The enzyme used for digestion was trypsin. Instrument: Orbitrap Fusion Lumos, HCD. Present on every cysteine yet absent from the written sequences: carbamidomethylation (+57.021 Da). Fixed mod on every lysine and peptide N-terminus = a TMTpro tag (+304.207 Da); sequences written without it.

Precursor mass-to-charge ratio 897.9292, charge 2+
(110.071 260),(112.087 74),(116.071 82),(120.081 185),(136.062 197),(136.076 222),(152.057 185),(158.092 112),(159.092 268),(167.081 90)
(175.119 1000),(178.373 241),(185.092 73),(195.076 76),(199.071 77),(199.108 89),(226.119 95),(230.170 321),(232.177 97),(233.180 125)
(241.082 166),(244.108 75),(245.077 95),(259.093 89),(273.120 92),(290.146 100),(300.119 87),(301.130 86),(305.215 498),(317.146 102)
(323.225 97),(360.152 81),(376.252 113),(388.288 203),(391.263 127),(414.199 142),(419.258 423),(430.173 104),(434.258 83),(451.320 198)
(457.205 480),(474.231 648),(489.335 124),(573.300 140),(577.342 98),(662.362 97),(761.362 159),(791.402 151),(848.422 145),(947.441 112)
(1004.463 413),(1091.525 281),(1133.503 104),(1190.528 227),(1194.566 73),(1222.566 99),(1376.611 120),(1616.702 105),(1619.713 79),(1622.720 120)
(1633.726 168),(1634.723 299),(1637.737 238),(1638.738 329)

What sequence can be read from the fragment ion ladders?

The precursor's neutral mass is 1793.844 Da, given m/z 897.9292 and charge 2+.

Series: y; read from: C-terminus; start: water plus a proton (19.018):
y1 175.119: +156.101 = R
y2 290.146: +115.027 = D
y4 474.231: +184.085 = a gap, perhaps P + S
y5 573.300: +99.069 = V
y7 761.362: +188.062 = a gap, perhaps G + M, or S + T
y8 947.441: +186.079 = W
y9 1004.463: +57.022 = G
y10 1133.503: +129.040 = E
y11 1190.528: +57.025 = G
y12 1376.611: +186.083 = W
What remains between the final y ion and the whole peptide (MH+)? 418.24 = N with the terminal +304.21

b series, read from the N-terminus, starting from a proton (1.007):
b1 419.258: +418.251 = N with the terminal +304.21
b3 662.362: +243.104 = a gap, perhaps D + Q, or E + N, or G + W
b4 791.402: +129.040 = E
b5 848.422: +57.020 = G
b7 1091.525: +243.103 = a gap, perhaps D + Q, or E + N, or G + W
b8 1222.566: +131.041 = M

Joining the ladders at b 1091.525 and y 761.362: 57.03 = G

Together the steps give NWGEGWGMV{184.085}DR, with each open stretch written as its mass.

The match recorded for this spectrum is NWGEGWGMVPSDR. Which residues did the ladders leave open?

Gap 184.085 -> PS (184.085)
Total: 1793.848 Da calculated, 1793.844 Da from the precursor.

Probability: 99%
Identified fragments: 112.087 -> Imm-R-NH3, 158.092 -> y1-NH3, 159.092 -> Imm-W, 167.081 -> int(PS-H2O), 175.119 -> y1, 185.092 -> int(PS), 244.108 -> int(WG), 273.120 -> y2-NH3, 290.146 -> y2, 300.119 -> int(PSD), 301.130 -> int(GWG), 305.215 -> intact tag, 360.152 -> y3-NH3, 391.263 -> a1, 419.258 -> b1, 430.173 -> int(WGEG), 457.205 -> y4-NH3, 474.231 -> y4, 573.300 -> y5, 577.342 -> a2, 662.362 -> b3, 761.362 -> y7, 791.402 -> b4, 848.422 -> b5, 947.441 -> y8, 1004.463 -> y9, 1091.525 -> b7, 1133.503 -> y10, 1190.528 -> y11, 1194.566 -> a8, 1222.566 -> b8, 1376.611 -> y12